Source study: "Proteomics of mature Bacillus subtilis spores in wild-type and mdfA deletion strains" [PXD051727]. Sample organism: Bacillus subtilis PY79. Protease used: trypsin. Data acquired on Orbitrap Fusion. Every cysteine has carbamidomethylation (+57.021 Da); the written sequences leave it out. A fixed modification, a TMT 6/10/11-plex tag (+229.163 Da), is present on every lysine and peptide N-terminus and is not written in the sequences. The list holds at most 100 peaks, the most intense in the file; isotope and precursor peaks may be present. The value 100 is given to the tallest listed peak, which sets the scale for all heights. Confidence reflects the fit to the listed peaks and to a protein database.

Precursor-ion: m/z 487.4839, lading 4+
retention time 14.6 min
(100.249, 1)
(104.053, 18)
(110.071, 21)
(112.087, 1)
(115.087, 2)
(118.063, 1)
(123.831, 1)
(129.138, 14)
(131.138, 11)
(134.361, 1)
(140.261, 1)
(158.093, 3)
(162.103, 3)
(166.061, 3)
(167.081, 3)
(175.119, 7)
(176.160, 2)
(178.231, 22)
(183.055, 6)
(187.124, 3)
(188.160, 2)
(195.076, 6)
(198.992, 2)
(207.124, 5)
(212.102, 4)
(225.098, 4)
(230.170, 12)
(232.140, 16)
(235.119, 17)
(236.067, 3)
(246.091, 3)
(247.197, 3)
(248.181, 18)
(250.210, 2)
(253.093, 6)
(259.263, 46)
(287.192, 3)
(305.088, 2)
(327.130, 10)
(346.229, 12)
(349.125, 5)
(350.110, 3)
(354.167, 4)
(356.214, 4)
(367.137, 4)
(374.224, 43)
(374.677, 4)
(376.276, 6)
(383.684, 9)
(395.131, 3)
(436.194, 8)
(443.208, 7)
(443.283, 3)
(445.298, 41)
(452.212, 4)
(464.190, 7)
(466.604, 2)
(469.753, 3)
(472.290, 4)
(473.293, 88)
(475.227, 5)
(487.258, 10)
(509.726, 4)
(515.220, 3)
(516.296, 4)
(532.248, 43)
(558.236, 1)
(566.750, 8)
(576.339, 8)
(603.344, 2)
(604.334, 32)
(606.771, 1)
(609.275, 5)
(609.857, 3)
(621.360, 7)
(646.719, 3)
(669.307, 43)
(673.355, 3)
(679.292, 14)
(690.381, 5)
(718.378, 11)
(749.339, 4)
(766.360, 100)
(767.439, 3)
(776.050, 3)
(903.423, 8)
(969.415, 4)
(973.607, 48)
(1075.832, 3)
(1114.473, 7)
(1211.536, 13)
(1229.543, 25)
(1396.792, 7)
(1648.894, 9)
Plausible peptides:
- GSVMNPNDHPHGGGEGR (confidence 99%)
Modified residues: only the fixed ones | Theoretical neutral mass: 1945.9016 Da | Precursor error: +2.5 ppm | Source protein: Large ribosomal subunit protein uL2 (rplB, P42919) | Protein's organism: Bacillus subtilis | Neutral mass: 1945.906 Da | Order taken from the database: G13-E15
Labelled peaks:
ion	m/z
y8+	766.360
b3+	473.293
b2+	374.224
y7+	669.307
y6+	532.248
a3+	445.298
b4+	604.334
y12+	1229.543
imm H	110.071
imm M	104.053
int. HP	235.119
y2+	232.140
reporter	129.138
y12-H2O+	1211.536
whole tag	230.170
a2+	346.229
reporter	131.138
b5+	718.378
int. PND	327.130
y8++	383.684
y9+	903.423
a4+	576.339
y11++	566.750
y9-H2O++	443.208
int. PNDH	464.190
y1+	175.119
y11-H2O+	1114.473
int. DH	253.093
y5+	475.227
int. HP-CO	207.124
a5+	690.381
int. NDH	367.137
int. NP	212.102
int. DH-CO	225.098
y8-H2O++	374.677
b2-H2O+	356.214
y9++	452.212
y8-NH3+	749.339
y10++	509.726
b1+	287.192
y6-NH3+	515.220
int. MN	246.091
y1-NH3+	158.093
imm R-NH3	112.087
y11-NH3++	558.236